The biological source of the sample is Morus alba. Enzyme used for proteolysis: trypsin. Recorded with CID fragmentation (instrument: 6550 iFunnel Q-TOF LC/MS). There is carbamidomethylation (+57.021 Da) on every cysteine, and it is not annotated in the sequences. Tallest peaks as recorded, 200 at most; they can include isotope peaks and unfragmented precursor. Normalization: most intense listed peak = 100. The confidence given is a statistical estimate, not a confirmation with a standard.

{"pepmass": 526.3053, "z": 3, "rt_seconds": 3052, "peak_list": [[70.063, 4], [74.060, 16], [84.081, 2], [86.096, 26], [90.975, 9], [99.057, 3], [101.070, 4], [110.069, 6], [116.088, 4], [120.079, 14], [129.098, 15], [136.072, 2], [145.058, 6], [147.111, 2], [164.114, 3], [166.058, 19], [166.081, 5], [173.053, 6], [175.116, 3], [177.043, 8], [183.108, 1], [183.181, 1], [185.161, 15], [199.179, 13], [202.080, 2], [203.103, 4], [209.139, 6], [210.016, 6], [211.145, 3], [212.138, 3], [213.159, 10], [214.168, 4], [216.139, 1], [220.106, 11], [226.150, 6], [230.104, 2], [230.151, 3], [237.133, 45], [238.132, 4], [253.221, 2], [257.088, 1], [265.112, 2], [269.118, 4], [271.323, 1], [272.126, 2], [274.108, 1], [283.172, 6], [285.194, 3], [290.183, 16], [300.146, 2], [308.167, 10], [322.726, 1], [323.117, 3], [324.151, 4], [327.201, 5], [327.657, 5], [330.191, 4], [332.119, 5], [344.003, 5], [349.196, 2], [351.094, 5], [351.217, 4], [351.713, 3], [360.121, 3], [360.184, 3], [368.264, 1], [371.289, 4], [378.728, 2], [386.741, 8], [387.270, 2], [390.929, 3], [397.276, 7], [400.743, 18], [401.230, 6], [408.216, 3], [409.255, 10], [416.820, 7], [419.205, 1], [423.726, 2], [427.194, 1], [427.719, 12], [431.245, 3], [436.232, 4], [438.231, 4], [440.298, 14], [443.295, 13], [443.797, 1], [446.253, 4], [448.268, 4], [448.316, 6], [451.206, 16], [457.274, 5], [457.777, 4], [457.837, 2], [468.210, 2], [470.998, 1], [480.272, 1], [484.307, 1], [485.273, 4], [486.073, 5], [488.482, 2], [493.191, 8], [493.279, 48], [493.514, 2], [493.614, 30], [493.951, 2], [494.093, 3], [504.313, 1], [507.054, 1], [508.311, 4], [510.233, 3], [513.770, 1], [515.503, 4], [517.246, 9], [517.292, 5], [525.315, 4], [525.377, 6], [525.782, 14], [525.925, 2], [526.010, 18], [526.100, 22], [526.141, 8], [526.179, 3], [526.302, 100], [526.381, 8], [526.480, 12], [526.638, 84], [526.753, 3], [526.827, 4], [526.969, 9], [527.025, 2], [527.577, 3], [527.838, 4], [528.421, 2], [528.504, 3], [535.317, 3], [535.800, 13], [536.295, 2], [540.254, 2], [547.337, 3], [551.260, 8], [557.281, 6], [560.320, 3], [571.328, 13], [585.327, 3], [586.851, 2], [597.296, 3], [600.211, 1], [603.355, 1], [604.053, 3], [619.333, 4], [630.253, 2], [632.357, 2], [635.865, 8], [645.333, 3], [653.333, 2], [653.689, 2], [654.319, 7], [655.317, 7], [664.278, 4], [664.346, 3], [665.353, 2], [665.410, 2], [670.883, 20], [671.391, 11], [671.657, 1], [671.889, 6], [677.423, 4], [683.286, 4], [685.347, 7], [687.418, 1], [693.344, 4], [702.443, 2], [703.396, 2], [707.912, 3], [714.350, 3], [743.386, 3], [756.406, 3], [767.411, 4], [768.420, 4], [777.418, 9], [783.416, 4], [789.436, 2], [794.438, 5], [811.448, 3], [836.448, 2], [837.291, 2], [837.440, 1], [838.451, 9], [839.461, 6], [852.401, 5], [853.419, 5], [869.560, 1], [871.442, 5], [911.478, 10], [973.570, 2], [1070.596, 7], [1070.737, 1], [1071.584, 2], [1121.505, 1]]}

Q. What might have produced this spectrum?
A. VHAAKPPVILDFNR [confident, 99%]

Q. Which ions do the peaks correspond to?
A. prec^3 at 526.302 | prec^3 13C at 526.638 | y(13)^3 at 493.279 | b(2) at 237.133 | y(13)^3 13C at 493.614 | immonium L/I at 86.096 | y(12)^2 at 670.883 | b(8)^2 at 400.743 | immonium F at 120.079 | y(9)^2 at 535.800 | b(11)^2 at 571.328 | b(3) at 308.167 | prec^3 13C2 at 526.969 | y(6) at 777.418 | b(12)-H2O^2 at 635.865 | y(4) at 551.260 | y(9) at 1070.596 | a(2) at 209.139 | immonium H at 110.069 | b(9)^2 at 457.274 | b(9)^2 13C at 457.777 | immonium P at 70.063 | y(3) at 436.232 | y(1) at 175.116 | y(5) at 664.346 | y(5) 13C at 665.353 | y(13)^3 13C2 at 493.951 | immonium K-NH3 at 84.081 | y(3)-NH3 at 419.205